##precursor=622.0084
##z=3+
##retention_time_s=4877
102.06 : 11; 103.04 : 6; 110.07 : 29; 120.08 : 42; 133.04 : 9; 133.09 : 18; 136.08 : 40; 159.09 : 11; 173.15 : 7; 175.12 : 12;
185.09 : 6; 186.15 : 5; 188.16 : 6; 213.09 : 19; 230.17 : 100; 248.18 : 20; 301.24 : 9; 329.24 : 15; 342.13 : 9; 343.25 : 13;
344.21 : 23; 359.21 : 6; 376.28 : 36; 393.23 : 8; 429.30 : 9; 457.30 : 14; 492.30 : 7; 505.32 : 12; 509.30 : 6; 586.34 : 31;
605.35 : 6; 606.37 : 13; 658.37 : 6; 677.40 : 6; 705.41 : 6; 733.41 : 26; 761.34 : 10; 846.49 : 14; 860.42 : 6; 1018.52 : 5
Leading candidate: [TMT6plex]-VQEFIPDEATEK[TMT6plex]
ID confidence: 99%
Monoisotopic mass: 1863.0031 Da; Explained intensity: 56%; Backbone bonds with an ion: 9 of 11; From protein: Secretoglobin family 2A member 2 (F6RVI6); Position in protein: 86-97; Cleavage: one end was not made by the enzyme
Explained peaks: 102.06 immonium E, 120.08 immonium F, 230.17 intact tag, 301.24 a(1), 329.24 b(1), 342.13 internal PDE, 376.28 y(1), 429.30 a(2), 457.30 b(2), 505.32 y(2), 586.34 b(3), 606.37 y(3), 677.40 y(4), 705.41 a(4), 733.41 b(4), 846.49 b(5), 1018.52 y(7)

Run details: Sample species: Equus caballus. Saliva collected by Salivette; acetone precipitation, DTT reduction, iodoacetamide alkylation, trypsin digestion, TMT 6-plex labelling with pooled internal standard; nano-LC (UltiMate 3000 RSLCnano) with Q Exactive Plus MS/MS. Digestion was done with trypsin. Analysis was carried out on Q Exactive Plus.